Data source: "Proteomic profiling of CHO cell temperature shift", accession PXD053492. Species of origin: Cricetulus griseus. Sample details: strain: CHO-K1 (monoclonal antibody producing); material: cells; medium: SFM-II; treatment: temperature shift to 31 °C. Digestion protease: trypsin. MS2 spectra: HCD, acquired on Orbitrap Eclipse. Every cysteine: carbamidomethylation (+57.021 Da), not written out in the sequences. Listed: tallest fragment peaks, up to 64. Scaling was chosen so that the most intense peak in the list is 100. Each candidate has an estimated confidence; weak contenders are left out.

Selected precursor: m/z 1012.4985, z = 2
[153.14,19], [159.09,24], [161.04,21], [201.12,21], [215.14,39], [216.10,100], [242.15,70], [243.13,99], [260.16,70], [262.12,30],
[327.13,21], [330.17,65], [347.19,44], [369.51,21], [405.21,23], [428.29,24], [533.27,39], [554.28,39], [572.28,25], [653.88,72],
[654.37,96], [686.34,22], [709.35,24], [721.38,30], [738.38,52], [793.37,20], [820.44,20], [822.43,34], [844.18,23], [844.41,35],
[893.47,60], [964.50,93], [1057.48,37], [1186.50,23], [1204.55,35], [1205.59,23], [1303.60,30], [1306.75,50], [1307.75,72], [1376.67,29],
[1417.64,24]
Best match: EIIDTNGAGDAFVGGFLSQL
Certainty: 0.90
Molecular formula: C90H138N22O31
Calculated mass: 2022.9898 Da
Backbone bonds with an ion: 8 of 19
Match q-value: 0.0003
Measured neutral mass: 2022.982 Da
Termini: one end was not made by the enzyme
Identified fragments:
| m/z | ion |
|---|---|
| 215.14 | a2 |
| 242.15 | y2-H2O |
| 243.13 | b2 |
| 260.16 | y2 |
| 262.12 | internal GGF |
| 330.17 | y3-NH3 |
| 347.19 | y3 |
| 405.21 | internal GFLS |
| 554.28 | b5-H2O |
| 686.34 | b6 |
| 721.38 | y7 |
| 820.44 | y8 |
| 1057.48 | b11 |
| 1204.55 | b12 |
| 1303.60 | b13 |
| 1417.64 | b15 |